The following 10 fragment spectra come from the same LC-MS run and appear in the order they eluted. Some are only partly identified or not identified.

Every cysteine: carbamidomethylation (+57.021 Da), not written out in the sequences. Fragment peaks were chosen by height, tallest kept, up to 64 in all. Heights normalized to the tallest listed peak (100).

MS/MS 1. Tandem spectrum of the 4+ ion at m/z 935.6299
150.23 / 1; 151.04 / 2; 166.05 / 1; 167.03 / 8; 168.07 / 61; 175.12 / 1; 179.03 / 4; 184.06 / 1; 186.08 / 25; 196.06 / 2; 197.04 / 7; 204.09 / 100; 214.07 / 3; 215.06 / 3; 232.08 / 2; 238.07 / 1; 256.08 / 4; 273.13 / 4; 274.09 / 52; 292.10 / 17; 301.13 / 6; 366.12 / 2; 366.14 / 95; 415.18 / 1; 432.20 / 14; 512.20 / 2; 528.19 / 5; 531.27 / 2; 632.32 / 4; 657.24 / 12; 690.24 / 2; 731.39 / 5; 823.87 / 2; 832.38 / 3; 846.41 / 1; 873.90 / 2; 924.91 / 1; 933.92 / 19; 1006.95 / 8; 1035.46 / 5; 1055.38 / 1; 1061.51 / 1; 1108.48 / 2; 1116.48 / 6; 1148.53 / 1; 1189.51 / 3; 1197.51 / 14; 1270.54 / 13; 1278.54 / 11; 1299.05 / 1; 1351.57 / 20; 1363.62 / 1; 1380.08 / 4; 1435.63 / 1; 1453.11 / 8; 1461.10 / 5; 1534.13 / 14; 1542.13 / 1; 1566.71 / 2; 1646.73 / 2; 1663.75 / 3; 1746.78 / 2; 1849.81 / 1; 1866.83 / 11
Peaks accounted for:
y1	175.12
y3	432.20
y4	531.27
y5	632.32
y6	731.39
y7	846.41
y9	1061.51
y10	1148.53
y12	1363.62
b2	301.13
y3-NH3	415.18
a2	273.13
HexNAc-2H2O	168.07
HexNAc-H2O	186.08
HexNAc	204.09
NeuAc-H2O	274.09
NeuAc	292.10
HexHexNAc	366.14
Hex2HexNAc	528.19
HexHexNAcNeuAc	657.24
Y0++	832.38
Y1++	933.92
Y2++	1035.46
Y3++	1116.48
Y4++	1197.51
Y5++	1278.54
Y0	1663.75
Y1	1866.83
Sequence: HYTNSSQDVTVPCR plus an N-glycan near 2076 Da; its composition is open (prob. 0.90)

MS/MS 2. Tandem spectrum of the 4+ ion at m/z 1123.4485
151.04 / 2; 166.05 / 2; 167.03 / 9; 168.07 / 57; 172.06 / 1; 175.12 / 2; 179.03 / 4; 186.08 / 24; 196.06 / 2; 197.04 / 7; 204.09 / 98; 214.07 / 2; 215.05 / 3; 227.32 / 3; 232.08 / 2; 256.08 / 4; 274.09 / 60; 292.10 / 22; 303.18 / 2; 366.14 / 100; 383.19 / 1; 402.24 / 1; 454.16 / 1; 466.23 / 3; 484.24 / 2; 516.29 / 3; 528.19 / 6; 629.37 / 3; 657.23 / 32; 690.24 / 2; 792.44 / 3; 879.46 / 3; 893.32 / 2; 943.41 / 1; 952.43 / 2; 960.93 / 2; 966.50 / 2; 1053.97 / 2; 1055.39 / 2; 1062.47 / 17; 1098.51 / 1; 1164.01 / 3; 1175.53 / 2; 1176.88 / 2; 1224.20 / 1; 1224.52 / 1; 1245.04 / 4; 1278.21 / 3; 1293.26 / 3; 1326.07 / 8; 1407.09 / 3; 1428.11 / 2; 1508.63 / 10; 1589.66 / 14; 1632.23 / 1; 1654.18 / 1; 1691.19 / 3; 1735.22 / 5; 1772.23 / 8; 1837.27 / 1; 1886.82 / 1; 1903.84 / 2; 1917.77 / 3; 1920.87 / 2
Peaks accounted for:
y1	175.12
y2	303.18
y3	402.24
y4	516.29
y5	629.37
y6	792.44
y7	879.46
y8	966.50
HexNAc-2H2O	168.07
HexNAc-H2O	186.08
HexNAc	204.09
NeuAc-H2O	274.09
NeuAc	292.10
HexHexNAc	366.14
Hex2HexNAc	528.19
HexHexNAcNeuAc	657.23
Y0++	960.93
Y1++	1062.47
Y2++	1164.01
Y3++	1245.04
Y4++	1326.07
Y5++	1407.09
Y0	1920.87
Sequence: QNQCFYNSSYLNVQR and an N-glycan of composition HexNAc5Hex6NeuAc2 (+2569.905 Da), position not fixed by the fragments (prob. 0.90)

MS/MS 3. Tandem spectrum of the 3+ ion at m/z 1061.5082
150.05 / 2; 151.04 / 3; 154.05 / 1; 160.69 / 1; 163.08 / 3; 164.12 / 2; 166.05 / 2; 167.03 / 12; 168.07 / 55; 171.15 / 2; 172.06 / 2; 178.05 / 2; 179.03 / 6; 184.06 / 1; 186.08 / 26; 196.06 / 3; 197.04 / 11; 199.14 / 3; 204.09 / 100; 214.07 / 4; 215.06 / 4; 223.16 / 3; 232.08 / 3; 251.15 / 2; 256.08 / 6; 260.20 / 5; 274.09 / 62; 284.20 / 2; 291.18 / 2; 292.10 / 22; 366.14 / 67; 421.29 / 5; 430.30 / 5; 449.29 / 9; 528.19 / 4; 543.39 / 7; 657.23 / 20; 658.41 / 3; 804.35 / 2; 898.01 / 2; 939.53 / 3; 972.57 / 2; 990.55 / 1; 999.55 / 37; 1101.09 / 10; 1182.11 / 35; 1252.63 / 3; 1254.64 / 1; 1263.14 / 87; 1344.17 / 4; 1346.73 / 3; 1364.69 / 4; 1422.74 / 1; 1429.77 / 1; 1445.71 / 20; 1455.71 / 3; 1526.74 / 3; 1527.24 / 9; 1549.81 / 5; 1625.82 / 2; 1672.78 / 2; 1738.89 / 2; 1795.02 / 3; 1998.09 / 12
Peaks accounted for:
y2	260.20
y4	430.30
y5	543.39
y6	658.41
y9	972.57
y12	1346.73
b2	199.14
b4	449.29
b11	1252.63
b13	1422.74
a2	171.15
a4	421.29
HexNAc-2H2O	168.07
HexNAc-H2O	186.08
HexNAc	204.09
NeuAc-H2O	274.09
NeuAc	292.10
HexHexNAc	366.14
Hex2HexNAc	528.19
HexHexNAcNeuAc	657.23
Y0++	898.01
Y1++	999.55
Y2++	1101.09
Y3++	1182.11
Y4++	1263.14
Y5++	1344.17
Y0	1795.02
Y1	1998.09
internal LH-CO	223.16
internal LH	251.15
internal IGL	284.20
Sequence: VVLHPN[+1386.4920]YSQVDIGLIK via the M+1 peak (prob. 0.90)

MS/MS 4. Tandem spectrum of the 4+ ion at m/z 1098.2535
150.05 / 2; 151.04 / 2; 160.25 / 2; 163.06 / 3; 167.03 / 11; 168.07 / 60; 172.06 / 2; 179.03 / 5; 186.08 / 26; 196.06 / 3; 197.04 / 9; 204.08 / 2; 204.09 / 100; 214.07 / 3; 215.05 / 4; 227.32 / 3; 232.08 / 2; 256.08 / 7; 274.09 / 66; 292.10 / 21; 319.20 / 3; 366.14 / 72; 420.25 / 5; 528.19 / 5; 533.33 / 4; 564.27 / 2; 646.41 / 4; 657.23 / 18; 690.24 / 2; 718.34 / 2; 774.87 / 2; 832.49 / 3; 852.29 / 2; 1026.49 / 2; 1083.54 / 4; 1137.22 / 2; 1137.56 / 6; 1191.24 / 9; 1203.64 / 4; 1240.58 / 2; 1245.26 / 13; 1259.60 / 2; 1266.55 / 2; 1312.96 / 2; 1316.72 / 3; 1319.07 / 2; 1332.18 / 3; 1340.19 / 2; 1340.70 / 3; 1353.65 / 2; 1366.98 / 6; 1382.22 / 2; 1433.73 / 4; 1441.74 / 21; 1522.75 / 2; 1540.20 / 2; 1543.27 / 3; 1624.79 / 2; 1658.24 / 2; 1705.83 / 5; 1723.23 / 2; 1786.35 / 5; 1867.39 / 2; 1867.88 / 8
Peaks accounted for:
y3	319.20
y4	420.25
y5	533.33
y6	646.41
y7	832.49
y10	1203.64
y11	1316.72
HexNAc-2H2O	168.07
HexNAc-H2O	186.08
HexNAc	204.09
NeuAc-H2O	274.09
NeuAc	292.10
HexHexNAc	366.14
Hex2HexNAc	528.19
HexHexNAcNeuAc	657.23
Y4+++	1137.22
Y5+++	1191.24
Y0++	1340.19
Y1++	1441.74
Y2++	1543.27
Y5++	1786.35
Y4+++ isotope	1137.56
Y0++ isotope	1340.70
Sequence: MVSHHN[+1710.5977]LTTGATLINEQWLLTTAK (prob. 0.90)

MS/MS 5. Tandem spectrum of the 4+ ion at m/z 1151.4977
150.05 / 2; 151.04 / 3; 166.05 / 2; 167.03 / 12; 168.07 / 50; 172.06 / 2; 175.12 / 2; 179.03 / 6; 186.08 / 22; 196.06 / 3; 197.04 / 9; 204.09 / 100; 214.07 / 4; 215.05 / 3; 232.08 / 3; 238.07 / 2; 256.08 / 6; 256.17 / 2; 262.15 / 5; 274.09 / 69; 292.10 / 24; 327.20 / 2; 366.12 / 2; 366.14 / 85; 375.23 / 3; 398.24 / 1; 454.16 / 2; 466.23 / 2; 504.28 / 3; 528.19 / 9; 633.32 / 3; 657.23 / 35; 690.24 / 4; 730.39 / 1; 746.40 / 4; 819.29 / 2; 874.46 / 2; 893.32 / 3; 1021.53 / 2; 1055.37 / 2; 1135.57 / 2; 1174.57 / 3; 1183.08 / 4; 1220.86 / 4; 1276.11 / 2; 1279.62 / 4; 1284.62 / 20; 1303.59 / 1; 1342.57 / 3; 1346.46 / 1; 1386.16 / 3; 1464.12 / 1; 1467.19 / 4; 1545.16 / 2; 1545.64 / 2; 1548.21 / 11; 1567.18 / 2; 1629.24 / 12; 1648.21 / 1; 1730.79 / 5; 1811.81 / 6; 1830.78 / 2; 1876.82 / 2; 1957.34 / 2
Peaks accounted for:
y1	175.12
y2	262.15
y3	375.23
y4	504.28
y5	633.32
y6	746.40
y7	874.46
y8	1021.53
y9	1135.57
y11	1279.62
b3	256.17
b4	327.20
b5	398.24
b8	730.39
HexNAc-2H2O	168.07
HexNAc-H2O	186.08
HexNAc	204.09
NeuAc-H2O	274.09
NeuAc	292.10
HexHexNAc	366.14
Hex2HexNAc	528.19
HexHexNAcNeuAc	657.23
Y0++	1183.08
Y1++	1284.62
Y2++	1386.16
Y3++	1467.19
Y4++	1548.21
Y5++	1629.24
Sequence: AALAAFNAQNNGSNFQLEEISR, glycosylated (about 2238 Da of glycan, composition uncertain) (prob. 0.90)

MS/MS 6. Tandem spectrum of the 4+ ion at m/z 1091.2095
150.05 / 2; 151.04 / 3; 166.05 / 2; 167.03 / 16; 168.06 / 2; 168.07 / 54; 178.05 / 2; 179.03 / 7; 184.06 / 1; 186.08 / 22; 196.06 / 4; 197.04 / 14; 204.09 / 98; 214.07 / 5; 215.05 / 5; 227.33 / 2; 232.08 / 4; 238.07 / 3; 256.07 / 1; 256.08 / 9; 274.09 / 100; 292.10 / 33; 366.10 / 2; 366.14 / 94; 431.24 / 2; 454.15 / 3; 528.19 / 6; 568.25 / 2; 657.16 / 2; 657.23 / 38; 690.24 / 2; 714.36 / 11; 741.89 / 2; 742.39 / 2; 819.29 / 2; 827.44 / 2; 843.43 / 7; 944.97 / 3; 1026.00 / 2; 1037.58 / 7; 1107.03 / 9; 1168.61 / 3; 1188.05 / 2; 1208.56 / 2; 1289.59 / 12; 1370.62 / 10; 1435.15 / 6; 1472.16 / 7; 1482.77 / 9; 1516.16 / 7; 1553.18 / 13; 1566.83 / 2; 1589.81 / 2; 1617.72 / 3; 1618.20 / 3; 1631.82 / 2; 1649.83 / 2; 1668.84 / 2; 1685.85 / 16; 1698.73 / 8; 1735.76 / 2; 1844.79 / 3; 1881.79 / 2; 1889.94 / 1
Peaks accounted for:
y3	431.24
y6	714.36
y7	827.44
y9	1037.58
HexNAc-2H2O	168.07
HexNAc-H2O	186.08
HexNAc	204.09
NeuAc-H2O	274.09
NeuAc	292.10
HexHexNAc	366.14
Hex2HexNAc	528.19
HexHexNAcNeuAc	657.23
Y0++	741.89
Y1++	843.43
Y2++	944.97
Y3++	1026.00
Y4++	1107.03
Y5++	1188.05
Y0	1482.77
Y1	1685.85
internal PADFH	568.25
Y0++ isotope	742.39
Sequence: NLSMPLLPADFHK, glycosylated (about 2879 Da of glycan, composition uncertain) (prob. 0.90)

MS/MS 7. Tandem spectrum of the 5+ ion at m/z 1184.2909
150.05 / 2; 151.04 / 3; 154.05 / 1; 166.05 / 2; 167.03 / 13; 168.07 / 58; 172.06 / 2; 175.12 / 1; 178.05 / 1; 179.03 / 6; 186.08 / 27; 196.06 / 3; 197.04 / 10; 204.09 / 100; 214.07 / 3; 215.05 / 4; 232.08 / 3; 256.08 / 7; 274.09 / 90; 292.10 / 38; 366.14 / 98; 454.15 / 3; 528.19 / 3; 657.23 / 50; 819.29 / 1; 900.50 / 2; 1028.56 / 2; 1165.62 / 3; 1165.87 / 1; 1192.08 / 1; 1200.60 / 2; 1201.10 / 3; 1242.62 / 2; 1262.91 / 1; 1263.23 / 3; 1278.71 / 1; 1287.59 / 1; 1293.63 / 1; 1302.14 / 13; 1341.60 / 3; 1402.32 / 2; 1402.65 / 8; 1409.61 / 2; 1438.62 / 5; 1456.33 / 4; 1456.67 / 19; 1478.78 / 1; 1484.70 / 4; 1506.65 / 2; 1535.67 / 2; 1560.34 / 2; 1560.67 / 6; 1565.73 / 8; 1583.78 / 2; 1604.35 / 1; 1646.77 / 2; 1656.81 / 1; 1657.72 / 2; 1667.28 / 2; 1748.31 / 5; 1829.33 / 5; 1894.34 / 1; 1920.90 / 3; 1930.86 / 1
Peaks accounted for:
y1	175.12
y7	900.50
y8	1028.56
y9	1165.62
y10	1278.71
y12	1478.78
HexNAc-2H2O	168.07
HexNAc-H2O	186.08
HexNAc	204.09
NeuAc-H2O	274.09
NeuAc	292.10
HexHexNAc	366.14
Hex2HexNAc	528.19
HexHexNAcNeuAc	657.23
Y0++	1200.60
Y1++	1302.14
Y3++	1484.70
Y4++	1565.73
Y5++	1646.77
Y0++ isotope	1201.10
Sequence: FN[+3517.2277]LTETSEAEIHQSFQHLLR (prob. 0.90)

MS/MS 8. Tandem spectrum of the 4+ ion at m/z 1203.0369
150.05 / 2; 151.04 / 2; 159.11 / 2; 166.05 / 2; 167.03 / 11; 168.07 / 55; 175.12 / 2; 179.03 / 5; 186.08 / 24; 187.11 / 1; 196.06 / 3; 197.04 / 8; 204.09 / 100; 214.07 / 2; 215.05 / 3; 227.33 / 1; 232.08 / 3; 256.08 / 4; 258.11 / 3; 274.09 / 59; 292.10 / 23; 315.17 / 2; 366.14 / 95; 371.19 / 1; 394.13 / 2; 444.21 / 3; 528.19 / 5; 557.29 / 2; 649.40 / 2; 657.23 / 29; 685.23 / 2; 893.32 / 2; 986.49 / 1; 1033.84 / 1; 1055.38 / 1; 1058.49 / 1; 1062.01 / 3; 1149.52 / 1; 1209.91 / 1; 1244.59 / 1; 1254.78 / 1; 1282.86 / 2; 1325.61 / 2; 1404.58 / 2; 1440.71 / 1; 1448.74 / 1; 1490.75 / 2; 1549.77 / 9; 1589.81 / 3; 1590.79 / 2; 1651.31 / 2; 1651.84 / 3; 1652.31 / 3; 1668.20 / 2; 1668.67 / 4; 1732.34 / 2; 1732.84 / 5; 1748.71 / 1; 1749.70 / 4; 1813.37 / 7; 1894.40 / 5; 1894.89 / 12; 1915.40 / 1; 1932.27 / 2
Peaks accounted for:
y1	175.12
y5	649.40
b2	187.11
b3	315.17
b4	444.21
b5	557.29
b9-H2O	986.49
a2	159.11
HexNAc-2H2O	168.07
HexNAc-H2O	186.08
HexNAc	204.09
NeuAc-H2O	274.09
NeuAc	292.10
HexHexNAc	366.14
Hex2HexNAc	528.19
HexHexNAcNeuAc	657.23
Y1++	1549.77
Y2++	1651.31
Y3++	1732.34
Y4++	1813.37
Y5++	1894.40
internal QE	258.11
internal QEI	371.19
Y3++ isotope	1732.84
Y5++ isotope	1894.89
Sequence: SVQEIQATFFYFTPN[+1913.6770]KTEDTIFLR (prob. 0.90)

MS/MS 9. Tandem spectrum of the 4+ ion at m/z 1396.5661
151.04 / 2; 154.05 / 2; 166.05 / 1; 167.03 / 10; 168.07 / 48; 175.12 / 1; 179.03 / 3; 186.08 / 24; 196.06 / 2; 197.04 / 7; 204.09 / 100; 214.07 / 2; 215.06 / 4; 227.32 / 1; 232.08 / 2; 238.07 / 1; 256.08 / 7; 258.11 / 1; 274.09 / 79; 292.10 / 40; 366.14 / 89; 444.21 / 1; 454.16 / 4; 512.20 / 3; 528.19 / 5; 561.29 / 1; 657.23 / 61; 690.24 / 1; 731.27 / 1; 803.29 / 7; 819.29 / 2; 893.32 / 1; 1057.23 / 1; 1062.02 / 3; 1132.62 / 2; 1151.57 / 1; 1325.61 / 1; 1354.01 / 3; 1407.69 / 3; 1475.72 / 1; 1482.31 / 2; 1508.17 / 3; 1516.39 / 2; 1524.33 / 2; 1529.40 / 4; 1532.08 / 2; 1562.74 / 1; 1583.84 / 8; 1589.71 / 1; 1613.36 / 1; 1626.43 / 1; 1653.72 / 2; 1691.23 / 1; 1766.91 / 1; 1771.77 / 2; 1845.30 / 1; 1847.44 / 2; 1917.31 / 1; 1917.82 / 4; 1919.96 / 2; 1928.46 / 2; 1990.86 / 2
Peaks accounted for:
b4	444.21
b10	1151.57
b13	1562.74
HexNAc-2H2O	168.07
HexNAc-H2O	186.08
HexNAc	204.09
NeuAc-H2O	274.09
NeuAc	292.10
HexHexNAc	366.14
HexHexNAcFuc	512.20
Hex2HexNAc	528.19
HexHexNAcNeuAc	657.23
Y1++	1062.02
Y4++	1325.61
Y0	1919.96
internal QE	258.11
Sequence: SVQEIQATFFYFTPN[+3663.2856]K (prob. 0.90)

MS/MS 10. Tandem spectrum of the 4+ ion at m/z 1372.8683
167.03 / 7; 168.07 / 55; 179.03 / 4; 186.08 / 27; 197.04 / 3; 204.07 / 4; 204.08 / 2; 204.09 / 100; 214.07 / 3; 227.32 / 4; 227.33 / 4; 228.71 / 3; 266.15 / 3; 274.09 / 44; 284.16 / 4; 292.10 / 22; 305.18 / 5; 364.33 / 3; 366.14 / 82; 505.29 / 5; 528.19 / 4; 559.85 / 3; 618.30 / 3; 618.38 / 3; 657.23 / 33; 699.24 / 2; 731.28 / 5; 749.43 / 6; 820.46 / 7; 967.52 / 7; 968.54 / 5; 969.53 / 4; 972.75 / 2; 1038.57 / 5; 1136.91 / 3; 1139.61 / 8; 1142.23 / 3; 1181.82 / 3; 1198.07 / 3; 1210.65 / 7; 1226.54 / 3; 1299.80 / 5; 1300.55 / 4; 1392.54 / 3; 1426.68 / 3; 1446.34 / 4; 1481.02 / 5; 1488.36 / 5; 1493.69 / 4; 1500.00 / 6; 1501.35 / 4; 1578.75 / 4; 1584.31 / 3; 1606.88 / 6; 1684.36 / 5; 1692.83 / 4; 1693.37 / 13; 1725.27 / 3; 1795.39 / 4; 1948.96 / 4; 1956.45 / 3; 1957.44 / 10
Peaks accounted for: nothing assigned
Sequence: not identified

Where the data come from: Conditions of this sample: material: plasma. Digestion was done with trypsin. The data were collected using HCD fragmentation.